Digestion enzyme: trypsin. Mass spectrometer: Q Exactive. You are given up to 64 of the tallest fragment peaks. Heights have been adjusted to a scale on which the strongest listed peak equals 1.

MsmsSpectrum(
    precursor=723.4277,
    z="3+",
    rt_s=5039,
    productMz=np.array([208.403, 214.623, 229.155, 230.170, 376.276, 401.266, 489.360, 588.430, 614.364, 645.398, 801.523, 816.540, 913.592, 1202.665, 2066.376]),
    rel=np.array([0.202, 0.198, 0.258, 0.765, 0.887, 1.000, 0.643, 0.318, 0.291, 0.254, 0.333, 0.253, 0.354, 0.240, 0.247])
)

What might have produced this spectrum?
[TMT6plex]-K[TMT6plex]VDFFC[Carbamidomethyl]PDIVIK[TMT6plex] (prob. 99%)

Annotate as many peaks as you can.
230.170 = tag ion; 376.276 = y1; 401.266 = b3++; 489.360 = y2; 588.430 = y3; 801.523 = b3; 816.540 = y5; 913.592 = y6

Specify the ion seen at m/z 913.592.
m/z 913.592 is y6: the last 6 residues (PDIVIK), charge 1+.

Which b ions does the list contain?
b3.